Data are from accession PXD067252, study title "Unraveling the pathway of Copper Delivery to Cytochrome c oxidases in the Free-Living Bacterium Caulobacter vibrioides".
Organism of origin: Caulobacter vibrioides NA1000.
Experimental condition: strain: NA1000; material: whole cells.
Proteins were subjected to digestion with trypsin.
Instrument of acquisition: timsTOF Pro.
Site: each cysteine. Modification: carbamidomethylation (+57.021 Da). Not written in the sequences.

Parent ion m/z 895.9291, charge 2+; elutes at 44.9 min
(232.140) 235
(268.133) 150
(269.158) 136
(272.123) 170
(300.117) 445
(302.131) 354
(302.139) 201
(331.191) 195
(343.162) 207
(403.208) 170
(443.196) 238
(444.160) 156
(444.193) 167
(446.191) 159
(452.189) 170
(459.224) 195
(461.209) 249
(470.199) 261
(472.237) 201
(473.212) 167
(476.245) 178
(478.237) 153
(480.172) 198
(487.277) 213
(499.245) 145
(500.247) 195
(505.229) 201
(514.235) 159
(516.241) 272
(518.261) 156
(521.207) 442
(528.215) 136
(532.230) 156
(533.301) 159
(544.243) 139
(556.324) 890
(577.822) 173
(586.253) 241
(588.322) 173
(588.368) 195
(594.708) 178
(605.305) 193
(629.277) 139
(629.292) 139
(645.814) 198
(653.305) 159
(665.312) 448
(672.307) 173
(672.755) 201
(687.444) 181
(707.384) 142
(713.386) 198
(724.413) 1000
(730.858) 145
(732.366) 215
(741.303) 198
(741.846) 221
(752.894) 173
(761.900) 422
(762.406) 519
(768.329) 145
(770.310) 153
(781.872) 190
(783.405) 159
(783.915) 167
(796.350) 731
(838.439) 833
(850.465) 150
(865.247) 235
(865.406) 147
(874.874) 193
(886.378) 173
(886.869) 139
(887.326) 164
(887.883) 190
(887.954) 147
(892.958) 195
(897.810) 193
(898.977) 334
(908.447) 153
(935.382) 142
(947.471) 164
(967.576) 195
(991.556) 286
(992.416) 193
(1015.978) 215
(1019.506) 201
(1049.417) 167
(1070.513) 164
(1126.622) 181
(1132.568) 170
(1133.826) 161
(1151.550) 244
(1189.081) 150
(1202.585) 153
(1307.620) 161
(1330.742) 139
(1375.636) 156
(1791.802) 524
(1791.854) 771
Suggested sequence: EFFDLDWNPAPGVAGR
Match probability: 90%
Other contenders: -
Chemical formula: C83H115N21O24 | Calculated mass: 1789.8424 Da | Mass error: +0.7 ppm | Bonds covered: 4 of 15 | Protein's organism: Caulobacter vibrioides | Precursor neutral mass: 1789.844 Da | Order not fixed by the main ion series: E1-W7, P9-A10, P11-A14, G15-R16
Explained peaks: y2 at 232.14, b4-H2O at 521.21, y6 at 556.32, y8-NH3 at 707.38, y8 at 724.41, y9 at 838.44, b7-H2O at 935.38, b8-H2O at 1049.42